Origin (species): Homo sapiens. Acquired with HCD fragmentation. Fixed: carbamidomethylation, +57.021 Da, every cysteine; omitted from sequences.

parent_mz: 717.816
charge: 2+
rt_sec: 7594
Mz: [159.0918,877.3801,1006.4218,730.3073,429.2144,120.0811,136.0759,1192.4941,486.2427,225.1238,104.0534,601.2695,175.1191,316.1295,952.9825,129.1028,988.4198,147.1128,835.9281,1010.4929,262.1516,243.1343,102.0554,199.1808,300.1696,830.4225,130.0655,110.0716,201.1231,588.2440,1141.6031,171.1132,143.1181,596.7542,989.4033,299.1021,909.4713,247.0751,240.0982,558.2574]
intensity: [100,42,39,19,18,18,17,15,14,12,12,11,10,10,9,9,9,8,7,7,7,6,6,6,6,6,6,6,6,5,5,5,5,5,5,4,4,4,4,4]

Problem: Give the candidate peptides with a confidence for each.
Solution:
* [+42.0106]-SLWEFEDSHSR 99%

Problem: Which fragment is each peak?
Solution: imm(W) at 159.0918, y7 at 877.3801, y8 at 1006.4218, y6 at 730.3073, b3 at 429.2144, imm(F) at 120.0811, y9 at 1192.4941, y4 at 486.2427, b2-H2O at 225.1238, y5 at 601.2695, y1 at 175.1191, WE internal at 316.1295, y8-H2O at 988.4198, y2 at 262.1516, b2 at 243.1343, a1 at 102.0554, LW internal at 300.1696, imm(H) at 110.0716, y9-NH3++ at 588.2440, y9++ at 596.7542, y8-NH3 at 989.4033, b4 at 558.2574